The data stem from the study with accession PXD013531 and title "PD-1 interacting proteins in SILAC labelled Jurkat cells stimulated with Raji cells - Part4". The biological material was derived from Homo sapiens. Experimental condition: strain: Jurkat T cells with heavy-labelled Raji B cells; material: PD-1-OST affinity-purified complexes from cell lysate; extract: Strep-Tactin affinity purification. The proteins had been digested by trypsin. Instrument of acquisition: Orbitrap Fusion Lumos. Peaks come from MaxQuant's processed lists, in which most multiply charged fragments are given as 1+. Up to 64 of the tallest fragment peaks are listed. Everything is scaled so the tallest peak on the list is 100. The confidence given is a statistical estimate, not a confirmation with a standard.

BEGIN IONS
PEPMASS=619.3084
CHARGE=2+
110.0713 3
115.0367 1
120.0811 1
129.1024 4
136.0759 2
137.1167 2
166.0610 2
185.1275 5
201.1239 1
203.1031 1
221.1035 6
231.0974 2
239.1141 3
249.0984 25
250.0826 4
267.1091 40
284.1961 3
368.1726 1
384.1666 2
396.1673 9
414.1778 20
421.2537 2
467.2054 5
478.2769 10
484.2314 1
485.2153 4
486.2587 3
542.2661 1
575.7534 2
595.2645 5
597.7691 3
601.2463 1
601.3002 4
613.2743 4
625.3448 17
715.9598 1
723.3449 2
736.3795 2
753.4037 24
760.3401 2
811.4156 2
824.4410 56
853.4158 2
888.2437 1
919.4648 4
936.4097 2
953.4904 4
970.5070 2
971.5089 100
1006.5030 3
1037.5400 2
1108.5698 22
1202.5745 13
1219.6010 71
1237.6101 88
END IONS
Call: EHFAQFGHVR(+10)
Match probability: 99%
Molecular formula: C50[13C]6H78N14[15N]4O14
Theoretical neutral mass: 1236.6028 Da
Precursor mass error: -0.4 ppm
Backbone bonds with an ion: 9 of 9
From protein: SRA stem-loop-interacting RNA-binding protein, mitochondrial (SLIRP, Q9GZT3)
Position in protein: 37-46
Species: Homo sapiens
Measured neutral mass: 1236.602 Da
Interpreted peaks:
ion	m/z
H immonium	110.07
F immonium	120.08
y1	185.13
a2	239.11
b2-H2O	249.10
b2	267.11
y2	284.20
b3-H2O	396.17
b3	414.18
y3	421.25
b4-H2O	467.21
y4	478.28
int. HFAQ	484.23
b4	485.22
y8²⁺	486.26
b5-H2O	595.26
b5	613.27
y5	625.34
y6-NH3	736.38
y6	753.40
b6	760.34
y7	824.44
b8-H2O	936.41
y8	971.51
y9	1108.57
parent	1237.61